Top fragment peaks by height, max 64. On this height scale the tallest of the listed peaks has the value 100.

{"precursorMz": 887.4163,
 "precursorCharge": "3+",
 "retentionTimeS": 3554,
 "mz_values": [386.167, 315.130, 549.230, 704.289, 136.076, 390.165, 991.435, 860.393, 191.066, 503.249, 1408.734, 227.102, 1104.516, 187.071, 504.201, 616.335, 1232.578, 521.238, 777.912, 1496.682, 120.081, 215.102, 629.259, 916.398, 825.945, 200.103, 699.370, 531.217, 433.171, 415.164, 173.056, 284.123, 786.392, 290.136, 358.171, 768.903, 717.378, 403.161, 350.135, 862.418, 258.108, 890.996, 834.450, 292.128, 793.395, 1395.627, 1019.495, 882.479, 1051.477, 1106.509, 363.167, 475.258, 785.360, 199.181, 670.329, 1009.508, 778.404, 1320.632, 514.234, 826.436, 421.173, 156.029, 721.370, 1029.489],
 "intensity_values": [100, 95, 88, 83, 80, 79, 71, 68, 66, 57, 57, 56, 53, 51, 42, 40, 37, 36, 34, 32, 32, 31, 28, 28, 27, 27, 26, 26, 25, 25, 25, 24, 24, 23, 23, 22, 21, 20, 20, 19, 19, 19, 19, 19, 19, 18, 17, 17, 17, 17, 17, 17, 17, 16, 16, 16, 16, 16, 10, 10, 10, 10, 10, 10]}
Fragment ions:
mz,ion
191.066,y2
290.136,y3
421.173,y4
704.289,y7
860.393,y8
991.435,y9
1104.516,y10
1232.578,y11
1395.627,y12
1496.682,y13
187.071,b2
315.130,b3
386.167,b4
549.230,b5
1051.477,b9
173.056,y2-H2O
403.161,y4-H2O
531.217,b5-H2O
629.259,b6-NH3
358.171,a4
521.238,a5
200.103,internal-QA
215.102,internal-VD
227.102,internal-PE
258.108,internal-EQ
284.123,internal-PEG
292.128,internal-YQ
363.167,internal-QAY
390.165,internal-YPE
415.164,internal-PEGM
503.249,internal-PEYL
514.234,internal-PEGMV
616.335,internal-PEYLI
717.378,internal-PEYLIT
136.076,Imm-Y
Best hit: GEQAYPEYLITYQIMRPEGMVDG - 99%
PTMs: none
Precursor error: -1.0 ppm
Bonds covered: 15 of 22
Residues whose order the peaks leave open: G1-E2, P6-L9, P17-G19, D22-G23

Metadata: The specimen is from Homo sapiens. Peptide fragmentation: HCD.